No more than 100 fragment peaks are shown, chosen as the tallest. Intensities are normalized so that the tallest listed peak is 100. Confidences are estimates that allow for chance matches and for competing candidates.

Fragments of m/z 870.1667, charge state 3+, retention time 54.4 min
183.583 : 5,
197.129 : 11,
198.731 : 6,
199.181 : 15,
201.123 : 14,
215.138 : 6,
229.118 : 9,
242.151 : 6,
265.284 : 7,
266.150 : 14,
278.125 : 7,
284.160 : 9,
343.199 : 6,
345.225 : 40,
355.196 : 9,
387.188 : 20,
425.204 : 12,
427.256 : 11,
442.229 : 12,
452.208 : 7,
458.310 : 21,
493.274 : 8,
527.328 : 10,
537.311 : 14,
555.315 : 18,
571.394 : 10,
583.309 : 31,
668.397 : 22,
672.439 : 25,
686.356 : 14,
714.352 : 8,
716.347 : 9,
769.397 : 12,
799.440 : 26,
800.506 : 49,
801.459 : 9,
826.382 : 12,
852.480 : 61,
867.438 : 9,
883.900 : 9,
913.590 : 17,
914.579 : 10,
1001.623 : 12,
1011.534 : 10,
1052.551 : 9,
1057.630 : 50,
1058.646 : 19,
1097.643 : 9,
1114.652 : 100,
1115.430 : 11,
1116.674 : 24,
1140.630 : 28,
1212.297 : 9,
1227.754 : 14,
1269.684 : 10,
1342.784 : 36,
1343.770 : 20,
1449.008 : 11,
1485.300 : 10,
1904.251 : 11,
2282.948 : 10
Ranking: {"LLQEALMPVSALDLGGSLQTILGLR": "very strong"}
Mods: none; Elemental formula: C116H202N30O35S; Calculated monoisotopic mass: 2607.4670 Da; Cleavages seen: 13 of 24; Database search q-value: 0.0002; Precursor neutral mass: 2607.478 Da; Stretches of unproven order: L1-A5, P8-L12, G16-S17, G23-R25
Fragment ions:
1114.652	y11
1057.630	y10
800.506	y7
345.225	y3
1342.784	y13
583.309	internal PVSALD
799.440	b7
672.439	y6
668.397	b6
458.310	y4
387.188	internal SALD
555.315	b5
913.590	y8
199.181	a2
1227.754	y12
266.150	internal PVS-H2O
537.311	b5-H2O
201.123	internal SL
442.229	internal LQEA
197.129	internal PV
571.394	y5
1097.643	y11-NH3
229.118	internal LD
355.196	internal PVSA
284.160	internal PVS
343.199	internal LQT
242.151	internal LQ
215.138	internal TI

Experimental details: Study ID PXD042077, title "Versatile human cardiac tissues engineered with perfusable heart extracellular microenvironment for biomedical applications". The specimen is from Sus scrofa domesticus. Conditions of this sample: material: decellularized heart extracellular matrix hydrogel. The protease used was trypsin. Fragmentation: HCD; instrument: Q Exactive HF.